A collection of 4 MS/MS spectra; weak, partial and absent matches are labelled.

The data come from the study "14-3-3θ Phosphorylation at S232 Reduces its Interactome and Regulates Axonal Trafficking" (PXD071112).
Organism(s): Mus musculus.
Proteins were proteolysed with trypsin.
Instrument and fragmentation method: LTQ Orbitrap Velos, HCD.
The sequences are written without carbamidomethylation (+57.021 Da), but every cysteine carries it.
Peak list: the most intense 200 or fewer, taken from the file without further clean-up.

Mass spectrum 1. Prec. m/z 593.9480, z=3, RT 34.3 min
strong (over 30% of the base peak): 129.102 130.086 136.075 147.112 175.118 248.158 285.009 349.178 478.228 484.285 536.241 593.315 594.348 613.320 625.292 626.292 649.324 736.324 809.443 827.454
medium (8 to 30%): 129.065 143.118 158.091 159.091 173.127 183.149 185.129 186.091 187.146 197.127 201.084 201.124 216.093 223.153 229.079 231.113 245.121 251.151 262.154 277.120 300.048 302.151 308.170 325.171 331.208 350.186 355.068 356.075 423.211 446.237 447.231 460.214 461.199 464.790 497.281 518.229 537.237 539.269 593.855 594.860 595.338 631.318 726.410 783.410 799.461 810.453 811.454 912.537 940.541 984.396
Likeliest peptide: [Acetyl]-ADAVHLFSGSQFESSR, probability 0.85; else another sequence or form, probability 0.15
Neutral mass: 1778.822 Da
Order not fixed by the main ion series: A1-D2, A3-H5, F7-Q11
Fragment ions: 158.09 [y1-NH3]; 175.12 [y1]; 201.08 [a2]; 229.08 [b2]; 245.12 [y2-NH3]; 262.15 [y2]; 308.17 [AVH internal]; 325.17 [b6 2+]; 349.18 [y3]; 460.21 [y4-H2O]; 461.20 [y4-NH3]; 478.23 [y4]; 518.23 [b5-H2O]; 536.24 [b5]; 625.29 [y5]; 626.29 [y5 13C]; 631.32 [b6-H2O]; 649.32 [b6]; 736.32 [y6-NH3]

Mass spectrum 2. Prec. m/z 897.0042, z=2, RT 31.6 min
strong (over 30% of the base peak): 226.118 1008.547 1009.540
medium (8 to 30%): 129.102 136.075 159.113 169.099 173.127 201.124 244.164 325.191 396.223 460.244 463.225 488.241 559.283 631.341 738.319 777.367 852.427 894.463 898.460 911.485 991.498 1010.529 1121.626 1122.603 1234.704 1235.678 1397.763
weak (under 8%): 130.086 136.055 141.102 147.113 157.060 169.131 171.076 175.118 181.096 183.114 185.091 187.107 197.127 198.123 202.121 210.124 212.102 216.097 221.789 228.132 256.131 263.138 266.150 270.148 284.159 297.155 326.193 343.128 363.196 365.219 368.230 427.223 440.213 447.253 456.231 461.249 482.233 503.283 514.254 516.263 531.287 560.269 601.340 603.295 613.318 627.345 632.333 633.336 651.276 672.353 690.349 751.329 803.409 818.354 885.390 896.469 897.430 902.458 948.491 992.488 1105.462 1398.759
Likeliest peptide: APQVYILPPPAE[Methyl]QLSR, probability 0.40; else another sequence or form, probability 0.60
Neutral mass: 1791.994 Da
Fragment ions: 136.08 [imm(Y)]; 141.10 [a2]; 169.10 [b2]; 175.12 [y1]; 266.15 [PPA internal]; 297.16 [b3]; 396.22 [b4]; 440.21 [PAE[Methyl]Q internal]; 447.25 [y8-H2O 2+]; 503.28 [y4]; 531.29 [a5]; 559.28 [b5]; 894.46 [y8-NH3]; 911.49 [y8]; 991.50 [y9-NH3]; 1008.55 [y9]; 1121.63 [y10]; 1234.70 [y11]; 1397.76 [y12]; 1398.76 [y12 13C]

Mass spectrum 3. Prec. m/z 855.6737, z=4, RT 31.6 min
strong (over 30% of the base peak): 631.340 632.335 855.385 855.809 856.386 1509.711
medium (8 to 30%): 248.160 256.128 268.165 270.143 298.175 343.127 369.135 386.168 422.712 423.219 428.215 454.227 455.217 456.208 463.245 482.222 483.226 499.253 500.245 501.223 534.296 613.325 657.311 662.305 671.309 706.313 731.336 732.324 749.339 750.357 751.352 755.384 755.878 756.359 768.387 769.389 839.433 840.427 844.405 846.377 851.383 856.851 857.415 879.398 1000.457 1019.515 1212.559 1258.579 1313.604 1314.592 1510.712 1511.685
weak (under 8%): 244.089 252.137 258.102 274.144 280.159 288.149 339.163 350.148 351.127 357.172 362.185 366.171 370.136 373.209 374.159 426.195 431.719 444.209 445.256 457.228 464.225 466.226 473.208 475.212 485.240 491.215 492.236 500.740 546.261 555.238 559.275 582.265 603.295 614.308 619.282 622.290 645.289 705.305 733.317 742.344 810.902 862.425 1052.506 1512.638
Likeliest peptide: [Delta:H(2)C(2)]-QSSGLYSLSSVVSVTSSSQPVTCNVAHPATNTK, probability 0.40; else another sequence or form, probability 0.60
Neutral mass: 3418.666 Da
Fragment ions: 248.16 [y2]; 270.14 [PAT internal]; 298.18 [PVT internal]; 369.14 [b4-NH3]; 370.14 [b4-NH3 13C]; 386.17 [b4]; 463.25 [y4]; 482.22 [b5-NH3]; 483.23 [b5-NH3 13C]; 499.25 [b5]; 534.30 [y5]; 613.33 [y6-H2O]; 614.31 [y6-NH3]; 631.34 [y6]; 645.29 [b6-NH3]; 657.31 [y12 2+]; 662.31 [b6]; 671.31 [PVTCNV internal]; 731.34 [b7-H2O]; 732.32 [b7-NH3]; 749.34 [b7]; 755.38 [y14 2+]; 768.39 [y7]; 769.39 [y7 13C]; 810.90 [y15-NH3 2+]; 839.43 [y8]; 844.41 [b8-H2O]; 862.43 [b8]; 1000.46 [y19 2+]; 1212.56 [y11]; 1313.60 [y12]; 1509.71 [y14]; 1510.71 [y14 13C]

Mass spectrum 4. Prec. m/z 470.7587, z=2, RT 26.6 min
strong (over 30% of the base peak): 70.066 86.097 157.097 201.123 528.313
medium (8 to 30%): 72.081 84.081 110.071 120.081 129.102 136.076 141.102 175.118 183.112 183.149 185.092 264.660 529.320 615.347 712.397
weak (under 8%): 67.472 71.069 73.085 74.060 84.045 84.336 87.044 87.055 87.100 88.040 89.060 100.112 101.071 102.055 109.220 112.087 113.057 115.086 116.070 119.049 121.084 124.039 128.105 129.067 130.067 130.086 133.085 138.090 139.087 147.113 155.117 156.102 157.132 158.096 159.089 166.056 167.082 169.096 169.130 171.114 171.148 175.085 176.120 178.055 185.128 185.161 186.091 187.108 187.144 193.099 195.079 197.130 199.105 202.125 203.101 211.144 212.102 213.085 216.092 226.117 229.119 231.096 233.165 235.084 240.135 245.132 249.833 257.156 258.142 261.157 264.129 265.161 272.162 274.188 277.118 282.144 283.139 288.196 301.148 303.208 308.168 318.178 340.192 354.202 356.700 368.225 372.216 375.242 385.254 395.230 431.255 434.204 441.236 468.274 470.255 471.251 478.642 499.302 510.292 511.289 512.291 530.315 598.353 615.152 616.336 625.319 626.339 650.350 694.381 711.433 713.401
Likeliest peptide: DLPSPIE[Methyl]R, probability 0.90
Neutral mass: 939.503 Da
Order not fixed by the main ion series: D1-L2
Fragment ions: 70.07 [imm(P)]; 71.07 [imm(P) 13C]; 86.10 [imm(L/I)]; 87.10 [imm(L/I) 13C]; 88.04 [a1]; 112.09 [imm(R-NH3)]; 157.10 [PS-CO internal]; 167.08 [PS-H2O internal]; 175.12 [y1]; 176.12 [y1 13C]; 183.15 [LP-CO internal]; 185.09 [PS internal]; 201.12 [a2]; 202.13 [a2 13C]; 211.14 [LP internal]; 229.12 [b2]; 264.66 [y4 2+]; 265.16 [y4 2+ 13C]; 282.14 [PSP internal]; 301.15 [y2-NH3]; 318.18 [y2]; 354.20 [PIE[Methyl] internal]; 356.70 [y6 2+]; 395.23 [LPSP internal]; 431.26 [y3]; 441.24 [SPIE[Methyl] internal]; 510.29 [y4-H2O]; 511.29 [y4-NH3]; 512.29 [y4-NH3 13C]; 528.31 [y4]; 529.32 [y4 13C]; 615.35 [y5]; 694.38 [y6-H2O]; 712.40 [y6]; 713.40 [y6 13C]